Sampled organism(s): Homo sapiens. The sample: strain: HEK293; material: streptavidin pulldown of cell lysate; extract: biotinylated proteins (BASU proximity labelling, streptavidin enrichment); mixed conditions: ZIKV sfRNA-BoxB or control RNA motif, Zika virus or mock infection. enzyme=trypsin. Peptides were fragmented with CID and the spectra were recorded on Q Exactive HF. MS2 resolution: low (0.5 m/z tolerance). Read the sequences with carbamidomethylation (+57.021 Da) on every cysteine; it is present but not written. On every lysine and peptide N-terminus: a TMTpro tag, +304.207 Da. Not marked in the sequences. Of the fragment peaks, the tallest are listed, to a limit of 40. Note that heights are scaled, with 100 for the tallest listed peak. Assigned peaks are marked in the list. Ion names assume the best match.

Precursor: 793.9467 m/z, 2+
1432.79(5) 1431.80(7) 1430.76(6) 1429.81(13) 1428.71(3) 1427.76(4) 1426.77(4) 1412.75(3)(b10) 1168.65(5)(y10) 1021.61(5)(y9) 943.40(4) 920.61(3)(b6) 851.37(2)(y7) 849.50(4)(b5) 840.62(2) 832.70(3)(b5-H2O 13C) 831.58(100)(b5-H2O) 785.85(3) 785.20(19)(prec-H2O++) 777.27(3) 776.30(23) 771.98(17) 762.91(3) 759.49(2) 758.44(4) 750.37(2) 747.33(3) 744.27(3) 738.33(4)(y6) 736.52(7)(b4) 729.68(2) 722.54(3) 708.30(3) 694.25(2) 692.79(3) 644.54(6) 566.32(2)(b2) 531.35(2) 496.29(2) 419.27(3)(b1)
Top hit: NFGLIASYLER (confidence 0.99)
Mods: only the fixed ones
Elemental formula: C67[13C]7H116N16[15N]2O20
Theoretical neutral mass: 1585.8789 Da
Matched intensity: 55%
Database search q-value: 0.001
From protein: Nuclear receptor corepressor 1 (NCOR1, O75376)
Position in protein: 458-468
Species: Homo sapiens
Order taken from the database: G3-L4, S7-E10